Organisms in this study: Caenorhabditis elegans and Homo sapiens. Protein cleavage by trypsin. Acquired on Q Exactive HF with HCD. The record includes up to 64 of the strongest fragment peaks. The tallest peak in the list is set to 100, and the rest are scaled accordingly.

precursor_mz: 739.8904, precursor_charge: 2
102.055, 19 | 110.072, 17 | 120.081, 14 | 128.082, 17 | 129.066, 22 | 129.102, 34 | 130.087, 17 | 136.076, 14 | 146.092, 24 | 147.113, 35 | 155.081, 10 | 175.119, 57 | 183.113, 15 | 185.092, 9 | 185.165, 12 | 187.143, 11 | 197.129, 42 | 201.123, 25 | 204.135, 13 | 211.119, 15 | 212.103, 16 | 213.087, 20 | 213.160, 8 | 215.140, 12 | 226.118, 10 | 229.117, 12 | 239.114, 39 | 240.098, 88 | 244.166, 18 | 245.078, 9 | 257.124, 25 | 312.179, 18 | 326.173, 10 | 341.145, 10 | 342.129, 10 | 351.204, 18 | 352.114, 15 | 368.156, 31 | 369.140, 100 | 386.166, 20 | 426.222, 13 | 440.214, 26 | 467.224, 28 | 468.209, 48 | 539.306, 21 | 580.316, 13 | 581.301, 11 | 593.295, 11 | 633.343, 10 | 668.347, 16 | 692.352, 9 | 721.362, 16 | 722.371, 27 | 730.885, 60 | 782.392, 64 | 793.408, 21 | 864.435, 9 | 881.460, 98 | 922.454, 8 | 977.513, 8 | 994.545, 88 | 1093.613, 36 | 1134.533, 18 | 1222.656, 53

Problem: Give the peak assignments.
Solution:
- 369.140: b3-NH3
- 881.460: y7
- 240.098: b2-NH3
- 994.545: y8
- 782.392: y6
- 730.885: precursor-H2O²⁺
- 175.119: y1
- 1222.656: y10
- 468.209: b4-NH3
- 239.114: b2-H2O
- 1093.613: y9
- 368.156: b3-H2O
- 467.224: b4-H2O
- 201.123: EV-CO internal
- 257.124: b2
- 539.306: y4
- 386.166: b3
- 102.055: E immonium
- 312.179: y2
- 110.072: H immonium
- 668.347: y5
- 580.316: b5-H2O
- 426.222: y3
- 229.117: EV internal
- 185.165: VI-CO internal
- 864.435: y7-NH3
- 213.160: VI internal
- 977.513: y8-NH3

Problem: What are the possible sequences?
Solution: {"QQEVIVNELNHR": "99%"}

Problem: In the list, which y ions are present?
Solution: y1, y2, y3, y4, y5, y6, y7, y8, y9 and y10.

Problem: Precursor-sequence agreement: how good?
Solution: The calculated m/z comes out at 739.8891, for an error of +1.7 ppm.

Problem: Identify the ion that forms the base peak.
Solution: The annotation at m/z 369.140 is b3-NH3, which stands for the first 3 residues (QQE), charge 1+ after loss of ammonia.